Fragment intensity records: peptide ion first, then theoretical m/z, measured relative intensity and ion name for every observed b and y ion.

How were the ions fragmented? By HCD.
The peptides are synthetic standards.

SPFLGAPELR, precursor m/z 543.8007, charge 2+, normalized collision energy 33
175.119 21 y1
185.092 36 b2
288.203 21 y2
332.160 54 b3
417.246 8 y3
445.245 13 b4
500.285 14 y9++
502.266 6 b5
514.298 24 y4
573.303 5 b6
585.336 14 y5
642.357 100 y6
755.441 45 y7
902.509 24 y8

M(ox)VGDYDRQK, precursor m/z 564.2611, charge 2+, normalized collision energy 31
147.113 19 y1
247.111 19 b2
419.159 6 b4
431.272 13 y3
441.209 6 y7++
709.363 23 y5
824.390 16 y6
881.411 100 y7
980.480 12 y8

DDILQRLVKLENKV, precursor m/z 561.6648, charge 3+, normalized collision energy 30
118.086 18 y1
231.061 30 b2
246.181 10 y2
344.145 31 b3
360.224 13 y3
365.727 11 y6++
371.198 15 b6++
415.261 3 y7++
427.740 5 b7++
457.229 4 b4
477.274 3 b8++
489.267 9 y4
541.322 3 b9++
549.853 9 y9++
597.864 10 b10++
602.351 21 y5
613.883 33 y10++
662.385 19 b11++
670.425 100 y11++
719.407 12 b12++
726.967 36 y12++
730.446 26 y6
741.389 9 b6
783.454 47 b13++
829.514 3 y7
854.473 14 b7
953.541 20 b8
1081.636 2 b9

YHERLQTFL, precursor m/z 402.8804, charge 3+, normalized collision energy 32
132.102 99 y1
279.170 6 y2
293.640 18 b4++
301.130 75 b2
350.182 20 b5++
414.212 100 b6++
430.172 10 b3
464.735 28 b7++
586.273 22 b4
699.357 15 b5
827.416 42 b6
928.464 18 b7

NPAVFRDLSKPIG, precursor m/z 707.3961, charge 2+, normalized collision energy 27
189.123 3 y2
212.103 12 b2
283.140 10 b3
286.176 100 y3
382.208 7 b4
414.271 5 y4
501.303 2 y5
529.277 1 b5
564.812 10 b10++
601.848 3 y11++
613.338 18 b11++
614.387 4 y6
650.375 11 y12++
669.880 18 b12++
685.378 2 b6
729.414 2 y7
800.405 7 b7
885.515 3 y8
913.489 8 b8
1000.521 11 b9
1032.584 10 y9
1128.616 92 b10
1131.652 8 y10
1202.689 4 y11

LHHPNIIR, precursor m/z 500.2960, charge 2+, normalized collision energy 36
175.119 19 y1
251.150 52 b2
288.203 2 y2
306.695 5 y5++
375.224 16 y6++
388.209 13 b3
443.754 2 y7++
515.330 5 y4
612.383 100 y5
749.442 47 y6

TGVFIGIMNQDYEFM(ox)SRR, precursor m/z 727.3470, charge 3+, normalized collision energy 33
159.076 38 b2
175.119 33 y1
258.145 84 b3
405.213 23 b4
502.735 21 y7++
681.299 9 y10++
746.819 16 y11++
803.361 13 y12++
831.872 100 y13++
888.414 54 y14++
961.948 53 y15++
1004.462 5 y7
1011.482 5 y16++

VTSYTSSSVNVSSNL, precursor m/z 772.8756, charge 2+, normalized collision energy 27
201.123 65 b2
246.145 100 y2
288.155 20 b3
333.177 37 y3
420.209 86 y4
519.277 15 y5
552.266 28 b5
633.320 30 y6
639.298 18 b6
726.330 14 b7
912.431 19 b9
1026.474 57 b10
1125.542 75 b11

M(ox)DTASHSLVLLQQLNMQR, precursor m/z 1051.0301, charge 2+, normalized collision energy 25
175.119 29 y1
303.178 21 y2
548.261 29 y4
659.245 48 b6
661.345 19 y5
746.277 38 b7
789.404 37 y6
790.440 24 y13++
833.956 22 y14++
859.361 27 b8
917.462 77 y7
919.999 62 y16++
958.430 89 b9
963.974 15 b17++
1030.546 76 y8
1071.514 36 b10
1143.630 100 y9
1184.598 34 b11
1242.699 66 y10
1312.657 22 b12
1355.783 42 y11
1442.815 78 y12
1579.874 26 y13
1666.906 25 y14

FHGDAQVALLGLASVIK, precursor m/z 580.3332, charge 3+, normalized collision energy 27
147.113 6 y1
260.197 3 y2
285.135 1 b2
328.643 5 b6++
359.265 1 y3
378.177 22 b7++
400.766 7 y8++
413.696 36 b8++
446.297 10 y4
457.183 2 b4
457.308 1 y9++
470.238 15 b9++
517.334 12 y5
526.780 3 b10++
528.220 1 b5
555.291 6 b11++
630.419 14 y6
656.279 23 b6
687.440 100 y7
755.347 18 b7
800.524 40 y8
826.384 48 b8
913.608 17 y9
939.468 37 b9
984.645 7 y10
1109.574 4 b11